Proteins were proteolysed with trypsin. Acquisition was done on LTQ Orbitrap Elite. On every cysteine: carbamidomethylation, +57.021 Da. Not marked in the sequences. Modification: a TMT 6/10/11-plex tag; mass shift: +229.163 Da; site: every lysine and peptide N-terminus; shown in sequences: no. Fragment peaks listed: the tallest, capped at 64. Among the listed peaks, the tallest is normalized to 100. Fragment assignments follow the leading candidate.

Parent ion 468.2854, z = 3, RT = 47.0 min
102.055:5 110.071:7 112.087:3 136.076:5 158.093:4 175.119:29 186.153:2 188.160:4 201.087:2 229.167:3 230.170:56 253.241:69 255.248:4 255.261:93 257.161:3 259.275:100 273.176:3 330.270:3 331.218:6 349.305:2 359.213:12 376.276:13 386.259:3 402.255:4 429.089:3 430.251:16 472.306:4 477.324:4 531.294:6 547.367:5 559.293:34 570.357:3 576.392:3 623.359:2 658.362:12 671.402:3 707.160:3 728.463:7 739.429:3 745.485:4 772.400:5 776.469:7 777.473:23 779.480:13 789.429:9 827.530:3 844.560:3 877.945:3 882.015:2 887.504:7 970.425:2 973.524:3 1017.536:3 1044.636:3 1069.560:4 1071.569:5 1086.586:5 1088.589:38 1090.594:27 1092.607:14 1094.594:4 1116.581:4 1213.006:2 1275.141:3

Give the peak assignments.
175.12 (y1); 745.49 (y4); 844.56 (y5); 1044.64 (y7); 359.21 (b1); 430.25 (b2); 559.29 (b3); 658.36 (b4); 772.40 (b5); 158.09 (y1-NH3); 257.16 (y2-NH3); 728.46 (y4-NH3); 827.53 (y5-NH3); 331.22 (a1); 402.26 (a2); 531.29 (a3); 102.06 (immonium E); 112.09 (immonium R-NH3); 230.17 (cleaved tag)

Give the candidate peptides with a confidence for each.
1) EAEVNKVR 99%

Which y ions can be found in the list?
y1, y4, y5 and y7.

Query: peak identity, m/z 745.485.
The peak at m/z 745.485 belongs to y4, i.e. the last 4 residues (NKVR), charge 1+.